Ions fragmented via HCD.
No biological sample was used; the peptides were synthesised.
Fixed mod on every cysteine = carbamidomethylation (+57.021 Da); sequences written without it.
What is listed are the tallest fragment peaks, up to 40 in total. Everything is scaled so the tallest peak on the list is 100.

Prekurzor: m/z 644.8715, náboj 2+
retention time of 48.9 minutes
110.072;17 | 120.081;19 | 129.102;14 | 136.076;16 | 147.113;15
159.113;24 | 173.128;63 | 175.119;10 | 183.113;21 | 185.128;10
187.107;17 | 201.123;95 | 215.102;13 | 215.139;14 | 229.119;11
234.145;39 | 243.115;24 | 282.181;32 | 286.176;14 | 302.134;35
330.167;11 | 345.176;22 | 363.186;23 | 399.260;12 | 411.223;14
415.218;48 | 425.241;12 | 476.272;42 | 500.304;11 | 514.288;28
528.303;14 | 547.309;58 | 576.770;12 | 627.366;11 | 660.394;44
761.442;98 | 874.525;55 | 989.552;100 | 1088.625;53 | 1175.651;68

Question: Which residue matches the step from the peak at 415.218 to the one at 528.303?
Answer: The peaks are 113.085 apart, matching leucine or isoleucine (L/I) with residue mass 113.084.

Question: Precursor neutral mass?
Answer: Neutral mass: 1287.728 Da; formula: (m/z − 1.00728) × 2.

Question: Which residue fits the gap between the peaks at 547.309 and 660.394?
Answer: Between the peaks lies a gap of 113.085, matching leucine or isoleucine (L/I), for which the residue mass is 113.084.

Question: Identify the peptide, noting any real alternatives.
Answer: ISVDITLALESK, 99%

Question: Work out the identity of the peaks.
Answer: 147.113 y1, 234.145 y2, 363.186 y3, 476.272 y4, 547.309 y5, 660.394 y6, 761.442 y7, 874.525 y8, 989.552 y9, 1088.625 y10, 1175.651 y11, 201.123 b2, 415.218 b4, 528.303 b5, 129.102 y1-H2O, 345.176 y3-H2O, 183.113 b2-H2O, 282.181 b3-H2O, 173.128 a2, 159.113 int(SV-CO), 185.128 int(LA), 187.107 int(SV), 215.102 int(VD), 215.139 int(IT), 229.119 int(DI), 286.176 int(TLA), 302.134 int(SVD), 330.167 int(DIT), 399.260 int(ITLA)

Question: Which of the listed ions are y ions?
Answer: y1, y2, y3, y4, y5, y6, y7, y8, y9, y10 and y11.

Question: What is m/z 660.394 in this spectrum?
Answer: m/z 660.394: y6, the last 6 residues (LALESK), charge 1+.

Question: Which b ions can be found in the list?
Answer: b2, b4 and b5.

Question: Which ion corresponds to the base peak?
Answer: m/z 989.552 represents y9, namely the last 9 residues (DITLALESK), charge 1+.